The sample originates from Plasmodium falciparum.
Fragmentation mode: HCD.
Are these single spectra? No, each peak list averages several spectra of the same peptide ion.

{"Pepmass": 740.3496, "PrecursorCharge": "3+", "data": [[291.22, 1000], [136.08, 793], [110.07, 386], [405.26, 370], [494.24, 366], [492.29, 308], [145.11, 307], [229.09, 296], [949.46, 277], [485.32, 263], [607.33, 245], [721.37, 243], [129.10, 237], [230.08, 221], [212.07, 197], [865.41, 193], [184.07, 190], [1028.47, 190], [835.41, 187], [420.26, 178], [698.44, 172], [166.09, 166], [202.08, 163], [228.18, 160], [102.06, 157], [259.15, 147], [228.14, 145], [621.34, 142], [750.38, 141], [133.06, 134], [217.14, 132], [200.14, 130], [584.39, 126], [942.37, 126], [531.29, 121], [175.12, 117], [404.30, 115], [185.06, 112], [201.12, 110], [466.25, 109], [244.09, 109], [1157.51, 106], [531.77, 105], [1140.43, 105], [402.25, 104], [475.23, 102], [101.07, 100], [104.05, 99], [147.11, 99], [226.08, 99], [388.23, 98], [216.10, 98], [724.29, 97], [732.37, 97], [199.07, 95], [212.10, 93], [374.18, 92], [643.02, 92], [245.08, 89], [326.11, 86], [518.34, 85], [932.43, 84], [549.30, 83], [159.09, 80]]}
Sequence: [iTRAQ4plex]-EGYLNNNLEYDEESNK[iTRAQ4plex]
How sure: 0.99
Modified residues: an iTRAQ 4-plex tag on the N-terminus and an iTRAQ 4-plex tag on K16; Monoisotopic mass: 2218.0270 Da; Explained intensity: 56%; Order not shown by the fragments: E1-Y3
Interpreted peaks: 102.06 -> imm(E), 136.08 -> imm(Y), 145.11 -> intact tag, 184.07 -> int SN-H2O, 200.14 -> int LN-CO, 202.08 -> int SN, 228.14 -> int LN, 229.09 -> int NN, 245.08 -> int DE, 291.22 -> y1, 388.23 -> y2-NH3, 405.26 -> y2, 466.25 -> a3, 492.29 -> y3, 494.24 -> b3, 607.33 -> b4, 621.34 -> y4, 721.37 -> b5, 732.37 -> y5-H2O, 750.38 -> y5, 835.41 -> b6, 865.41 -> y6, 932.43 -> b7-NH3, 949.46 -> b7, 1028.47 -> y7, 1157.51 -> y8